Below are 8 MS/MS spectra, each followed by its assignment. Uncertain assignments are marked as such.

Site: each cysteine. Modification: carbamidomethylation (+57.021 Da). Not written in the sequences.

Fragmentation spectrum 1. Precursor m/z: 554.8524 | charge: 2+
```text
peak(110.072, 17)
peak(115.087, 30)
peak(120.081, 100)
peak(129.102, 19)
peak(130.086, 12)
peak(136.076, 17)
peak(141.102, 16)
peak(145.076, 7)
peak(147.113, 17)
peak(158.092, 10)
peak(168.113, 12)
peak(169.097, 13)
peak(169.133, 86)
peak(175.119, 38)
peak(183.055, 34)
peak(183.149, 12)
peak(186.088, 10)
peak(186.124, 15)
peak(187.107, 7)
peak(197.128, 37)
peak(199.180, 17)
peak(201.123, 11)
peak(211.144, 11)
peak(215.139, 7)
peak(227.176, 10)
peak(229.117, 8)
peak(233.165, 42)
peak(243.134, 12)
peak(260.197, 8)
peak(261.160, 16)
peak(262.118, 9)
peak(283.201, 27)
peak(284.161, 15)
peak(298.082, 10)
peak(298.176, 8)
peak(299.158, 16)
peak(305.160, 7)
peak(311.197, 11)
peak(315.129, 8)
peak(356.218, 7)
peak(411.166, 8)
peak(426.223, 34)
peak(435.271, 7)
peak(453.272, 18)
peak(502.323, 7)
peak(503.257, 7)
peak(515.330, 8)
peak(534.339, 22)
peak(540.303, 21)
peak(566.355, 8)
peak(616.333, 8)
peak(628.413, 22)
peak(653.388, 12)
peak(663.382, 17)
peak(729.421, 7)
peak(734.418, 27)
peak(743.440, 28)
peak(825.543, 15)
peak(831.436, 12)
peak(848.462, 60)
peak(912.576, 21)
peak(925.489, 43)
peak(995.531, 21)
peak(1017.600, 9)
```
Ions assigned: none
Sequences that fit: no confident match

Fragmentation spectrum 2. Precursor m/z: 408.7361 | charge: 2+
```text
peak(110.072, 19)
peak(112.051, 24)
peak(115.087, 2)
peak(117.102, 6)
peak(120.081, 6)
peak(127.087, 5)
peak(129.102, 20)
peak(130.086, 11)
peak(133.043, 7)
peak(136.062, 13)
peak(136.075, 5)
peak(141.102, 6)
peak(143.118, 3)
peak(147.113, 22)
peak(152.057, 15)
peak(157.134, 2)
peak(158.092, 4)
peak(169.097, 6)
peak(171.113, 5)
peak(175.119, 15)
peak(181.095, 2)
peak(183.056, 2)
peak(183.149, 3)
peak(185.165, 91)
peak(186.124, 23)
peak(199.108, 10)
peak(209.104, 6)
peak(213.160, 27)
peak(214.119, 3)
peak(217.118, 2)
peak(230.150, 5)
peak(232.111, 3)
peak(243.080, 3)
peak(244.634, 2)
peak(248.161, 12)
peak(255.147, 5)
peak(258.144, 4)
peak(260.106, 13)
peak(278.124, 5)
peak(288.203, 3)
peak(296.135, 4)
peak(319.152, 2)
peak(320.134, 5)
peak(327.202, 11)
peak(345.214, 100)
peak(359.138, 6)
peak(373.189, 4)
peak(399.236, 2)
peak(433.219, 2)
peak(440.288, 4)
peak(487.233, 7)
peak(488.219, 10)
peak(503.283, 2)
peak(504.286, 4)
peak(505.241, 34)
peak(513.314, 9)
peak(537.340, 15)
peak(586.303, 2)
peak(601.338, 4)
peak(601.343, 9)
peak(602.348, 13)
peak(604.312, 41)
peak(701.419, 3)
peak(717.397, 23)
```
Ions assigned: 129.102 (y1-H2O), 130.086 (y1-NH3), 133.043 (C(cam) immonium), 147.113 (y1), 171.113 (int. PT-CO), 181.095 (int. PT-H2O), 185.165 (a2), 199.108 (int. PT), 213.160 (b2), 230.150 (y2-H2O), 232.111 (int. VC-CO), 248.161 (y2), 260.106 (int. VC), 327.202 (y3-H2O), 345.214 (y3), 359.138 (int. CPT), 373.189 (int. LVC), 487.233 (y4-H2O), 488.219 (y4-NH3), 505.241 (y4), 586.303 (y5-H2O), 604.312 (y5), 717.397 (y6)
Sequences that fit:
#1 VLVCPTK: 0.95

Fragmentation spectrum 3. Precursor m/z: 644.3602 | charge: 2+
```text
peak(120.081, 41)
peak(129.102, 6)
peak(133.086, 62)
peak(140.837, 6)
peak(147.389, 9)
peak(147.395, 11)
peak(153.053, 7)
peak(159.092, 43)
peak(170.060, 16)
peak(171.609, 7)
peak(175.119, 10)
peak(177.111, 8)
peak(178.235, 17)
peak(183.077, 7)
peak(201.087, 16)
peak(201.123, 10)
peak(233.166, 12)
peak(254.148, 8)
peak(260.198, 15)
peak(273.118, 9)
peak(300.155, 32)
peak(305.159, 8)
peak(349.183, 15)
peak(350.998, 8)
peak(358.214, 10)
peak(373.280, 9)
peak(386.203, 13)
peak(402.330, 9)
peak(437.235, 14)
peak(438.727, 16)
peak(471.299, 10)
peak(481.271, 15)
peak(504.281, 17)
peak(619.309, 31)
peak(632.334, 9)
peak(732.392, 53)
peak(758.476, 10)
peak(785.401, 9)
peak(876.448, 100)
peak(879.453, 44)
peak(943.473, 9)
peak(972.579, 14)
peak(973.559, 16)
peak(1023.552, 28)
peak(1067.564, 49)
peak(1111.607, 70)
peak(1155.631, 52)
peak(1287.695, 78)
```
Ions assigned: none
Sequences that fit: unknown

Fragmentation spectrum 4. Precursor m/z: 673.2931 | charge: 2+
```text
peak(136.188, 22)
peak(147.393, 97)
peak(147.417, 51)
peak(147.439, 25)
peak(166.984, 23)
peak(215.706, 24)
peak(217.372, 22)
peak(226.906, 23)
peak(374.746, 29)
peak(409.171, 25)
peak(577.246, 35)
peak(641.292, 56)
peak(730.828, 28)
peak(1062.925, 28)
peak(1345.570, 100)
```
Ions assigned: 641.292 (y5)
Sequences that fit:
#1 KNDEMSSLM[+15.9949]M[+15.9949]K: 0.10
#2 KNDEM[+15.9949]SSLMM[+15.9949]K: 0.10
#3 KNDEM[+15.9949]SSLM[+15.9949]MK: 0.10
These differ only in where the modification sits.

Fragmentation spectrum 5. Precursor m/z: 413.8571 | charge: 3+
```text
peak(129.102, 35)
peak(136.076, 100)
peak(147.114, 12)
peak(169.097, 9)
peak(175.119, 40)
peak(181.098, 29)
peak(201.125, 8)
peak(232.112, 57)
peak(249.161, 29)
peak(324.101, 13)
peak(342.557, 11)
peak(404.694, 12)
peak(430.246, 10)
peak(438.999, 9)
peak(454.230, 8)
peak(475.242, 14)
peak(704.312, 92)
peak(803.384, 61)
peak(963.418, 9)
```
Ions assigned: 136.076 (Y immonium), 175.119 (y1), 249.161 (a2), 324.101 (int. YC), 475.242 (y3), 704.312 (y5), 803.384 (y6), 963.418 (y7)
Sequences that fit:
#1 IYCVNDYHR: 0.90

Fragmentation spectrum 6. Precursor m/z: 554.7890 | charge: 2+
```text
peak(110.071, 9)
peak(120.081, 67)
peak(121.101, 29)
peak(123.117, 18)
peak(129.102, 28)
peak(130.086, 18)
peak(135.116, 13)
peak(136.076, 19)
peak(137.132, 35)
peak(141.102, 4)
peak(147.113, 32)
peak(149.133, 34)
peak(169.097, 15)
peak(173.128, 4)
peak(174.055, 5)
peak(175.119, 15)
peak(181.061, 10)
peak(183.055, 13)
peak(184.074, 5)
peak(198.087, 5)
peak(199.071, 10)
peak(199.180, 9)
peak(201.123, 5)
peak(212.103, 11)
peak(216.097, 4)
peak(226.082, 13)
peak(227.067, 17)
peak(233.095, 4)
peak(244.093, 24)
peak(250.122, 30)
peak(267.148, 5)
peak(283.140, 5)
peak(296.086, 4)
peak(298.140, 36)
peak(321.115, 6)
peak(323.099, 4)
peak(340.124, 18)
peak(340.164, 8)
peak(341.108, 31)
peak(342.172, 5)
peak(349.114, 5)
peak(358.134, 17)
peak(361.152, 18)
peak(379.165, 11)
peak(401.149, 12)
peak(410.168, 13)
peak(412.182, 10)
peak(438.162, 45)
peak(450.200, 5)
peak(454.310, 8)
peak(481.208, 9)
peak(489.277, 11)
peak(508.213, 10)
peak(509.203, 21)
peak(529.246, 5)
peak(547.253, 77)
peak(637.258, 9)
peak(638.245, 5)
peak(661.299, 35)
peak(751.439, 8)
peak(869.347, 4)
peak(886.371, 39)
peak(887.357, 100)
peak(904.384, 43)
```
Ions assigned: none
Sequences that fit: unknown

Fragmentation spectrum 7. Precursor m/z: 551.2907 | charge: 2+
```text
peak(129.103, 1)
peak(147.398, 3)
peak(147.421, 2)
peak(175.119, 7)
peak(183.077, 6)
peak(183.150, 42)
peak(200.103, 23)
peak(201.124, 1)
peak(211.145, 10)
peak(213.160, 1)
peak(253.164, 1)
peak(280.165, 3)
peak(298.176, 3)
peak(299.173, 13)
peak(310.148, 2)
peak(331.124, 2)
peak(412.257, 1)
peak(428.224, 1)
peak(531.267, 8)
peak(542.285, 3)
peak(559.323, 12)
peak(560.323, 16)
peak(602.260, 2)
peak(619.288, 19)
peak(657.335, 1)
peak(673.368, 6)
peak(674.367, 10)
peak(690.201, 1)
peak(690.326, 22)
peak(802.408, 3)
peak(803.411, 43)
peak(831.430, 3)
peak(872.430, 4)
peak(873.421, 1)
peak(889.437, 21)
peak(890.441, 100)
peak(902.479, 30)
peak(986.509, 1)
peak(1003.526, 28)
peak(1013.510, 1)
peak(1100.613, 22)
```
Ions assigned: 175.119 (y1), 183.077 (b2-NH3), 200.103 (b2), 299.173 (b3), 310.148 (y5^2), 412.257 (b4), 542.285 (prec-H2O^2), 602.260 (y5-NH3), 619.288 (y5), 690.326 (y6), 803.411 (y7), 902.479 (y8), 1013.510 (y9-NH3)
Sequences that fit:
#1 AQVIAPMSER: 0.90

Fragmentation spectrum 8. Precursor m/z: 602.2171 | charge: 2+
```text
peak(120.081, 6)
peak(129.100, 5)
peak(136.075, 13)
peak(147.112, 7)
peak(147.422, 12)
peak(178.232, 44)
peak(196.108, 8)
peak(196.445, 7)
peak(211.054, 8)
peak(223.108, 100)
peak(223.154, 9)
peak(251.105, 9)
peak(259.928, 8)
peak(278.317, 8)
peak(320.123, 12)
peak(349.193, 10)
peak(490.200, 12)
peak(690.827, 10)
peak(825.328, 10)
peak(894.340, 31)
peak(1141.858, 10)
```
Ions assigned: none
Sequences that fit: no confident match

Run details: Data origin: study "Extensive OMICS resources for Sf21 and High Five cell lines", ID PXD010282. Organisms in this study: Spodoptera frugiperda and Trichoplusia ni. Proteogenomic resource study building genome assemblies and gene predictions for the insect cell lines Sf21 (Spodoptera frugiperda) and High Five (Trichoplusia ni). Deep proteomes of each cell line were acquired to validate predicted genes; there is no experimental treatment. The protease here was trypsin. Peaks come from MaxQuant's processed lists, in which most multiply charged fragments are given as 1+.